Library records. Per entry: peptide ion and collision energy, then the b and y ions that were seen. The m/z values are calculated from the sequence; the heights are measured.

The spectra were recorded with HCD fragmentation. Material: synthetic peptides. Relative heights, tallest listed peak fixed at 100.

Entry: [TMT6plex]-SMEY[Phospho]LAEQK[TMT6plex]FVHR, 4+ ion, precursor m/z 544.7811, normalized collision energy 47
156.593:2 = y2^2,
175.119:46 = y1,
312.178:15 = y2,
317.202:39 = b1,
411.246:8 = y3,
448.243:40 = b2,
458.290:8 = y5^2,
522.319:10 = y6^2,
558.315:8 = y4,
577.285:100 = b3,
586.841:11 = y7^2,
622.359:15 = y8^2,
678.901:2 = y9^2,
820.315:25 = b4,
933.399:4 = b5

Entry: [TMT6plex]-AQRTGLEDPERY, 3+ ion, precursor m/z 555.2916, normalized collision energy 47
182.081:6 = y1,
282.642:1 = y4^2,
293.187:6 = b3^2,
301.207:22 = b1,
338.182:24 = y2,
372.222:5 = b5^2,
428.764:7 = b6^2,
429.266:23 = b2,
467.225:5 = y3,
493.285:20 = b7^2,
550.799:65 = b8^2,
564.278:100 = y4,
599.325:2 = b9^2,
663.846:2 = b10^2,
679.305:3 = y5,
686.415:1 = b4,
743.436:2 = b5,
808.347:3 = y6,
856.520:1 = b6,
921.431:1 = y7,
978.453:3 = y8,
985.563:2 = b7,
1079.500:2 = y9,
1100.590:3 = b8

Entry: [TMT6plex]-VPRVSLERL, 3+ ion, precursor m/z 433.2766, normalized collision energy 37
132.102:6 = y1,
288.203:17 = y2,
291.700:36 = b3^2,
329.239:100 = b1,
341.234:2 = b4^2,
384.750:17 = b5^2,
417.246:29 = y3,
426.291:3 = b2,
441.292:21 = b6^2,
485.296:27 = y8^2,
505.813:47 = b7^2,
530.330:19 = y4,
617.362:43 = y5,
716.430:20 = y6,
872.531:1 = y7

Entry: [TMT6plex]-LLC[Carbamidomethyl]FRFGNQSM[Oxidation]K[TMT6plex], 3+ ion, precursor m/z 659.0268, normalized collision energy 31
305.675:2 = y3^2,
343.254:25 = b1,
376.276:18 = y1,
456.338:17 = b2,
460.273:12 = b5^2,
523.311:7 = y2,
528.771:2 = y7^2,
533.807:1 = b6^2,
562.318:2 = b7^2,
610.343:17 = y3,
616.369:27 = b3,
619.339:8 = b8^2,
680.356:5 = y9^2,
683.369:7 = b9^2,
726.885:6 = b10^2,
738.402:4 = y4,
760.371:12 = y10^2,
763.437:6 = b4,
800.402:5 = b11^2,
816.913:24 = y11^2,
852.445:2 = y5,
909.466:100 = y6,
1056.535:6 = y7,
1123.628:2 = b7

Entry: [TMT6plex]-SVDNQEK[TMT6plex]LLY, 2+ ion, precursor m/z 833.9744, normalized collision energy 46
295.165:2 = y2,
317.202:71 = b1,
416.271:27 = b2,
531.298:100 = b3,
630.353:7 = b7^2,
645.341:35 = b4,
765.507:7 = y4,
773.399:28 = b5,
894.550:2 = y5,
902.442:30 = b6

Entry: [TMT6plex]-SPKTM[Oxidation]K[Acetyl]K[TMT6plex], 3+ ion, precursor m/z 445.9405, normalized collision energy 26
271.679:13 = b3^2,
273.694:13 = y2^2,
322.202:24 = b4^2,
347.212:30 = y3^2,
376.276:77 = y1,
395.720:18 = b5^2,
397.736:38 = y4^2,
414.255:11 = b2,
480.773:17 = b6^2,
542.350:36 = b3,
546.381:100 = y2,
643.398:13 = b4,
693.417:17 = y3,
794.464:5 = y4